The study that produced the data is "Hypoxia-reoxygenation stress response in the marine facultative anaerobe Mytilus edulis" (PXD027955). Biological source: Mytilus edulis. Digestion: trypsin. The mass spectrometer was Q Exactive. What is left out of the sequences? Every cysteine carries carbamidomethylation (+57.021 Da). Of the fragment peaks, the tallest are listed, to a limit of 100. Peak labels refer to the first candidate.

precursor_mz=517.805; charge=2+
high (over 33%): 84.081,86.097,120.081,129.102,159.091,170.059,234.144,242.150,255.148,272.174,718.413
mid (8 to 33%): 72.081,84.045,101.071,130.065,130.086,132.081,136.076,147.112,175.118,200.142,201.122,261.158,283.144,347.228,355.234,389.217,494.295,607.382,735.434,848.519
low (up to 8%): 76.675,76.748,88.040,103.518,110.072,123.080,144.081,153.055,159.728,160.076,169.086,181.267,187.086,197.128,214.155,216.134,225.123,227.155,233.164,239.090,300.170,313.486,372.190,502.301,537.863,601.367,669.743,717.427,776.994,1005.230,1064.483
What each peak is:
147.112: y1 +K
234.144: y2 +S
347.228: y3 +L
494.295: y4 +F
607.382: y5 +L
735.434: y6 +Q
848.519: y7 +L
300.170: b2 +WL
129.102: y1-H2O
130.086: y1-NH3
216.134: y2-H2O
717.427: y6-H2O
718.413: y6-NH3
272.174: a2
201.122: int LS
214.155: int LQ-CO
233.164: int LF-CO
242.150: int LQ
261.158: int LF
355.234: int LQL
389.217: int QLF
502.301: int LQLF
84.045: Imm-Q-NH3
84.081: Imm-K-NH3
86.097: Imm-L/I
101.071: Imm-Q
120.081: Imm-F
159.091: Imm-W
Rank 1: WLQLFLSK (prob. 99%)
Chemical formula: C52H79N11O11 | Calculated monoisotopic mass: 1033.5961 Da | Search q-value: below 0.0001 | Protein: PARP (MEDL_31155, A0A8S3S6V7) | Protein positions: 1698-1705 | Neutral mass: 1033.595 Da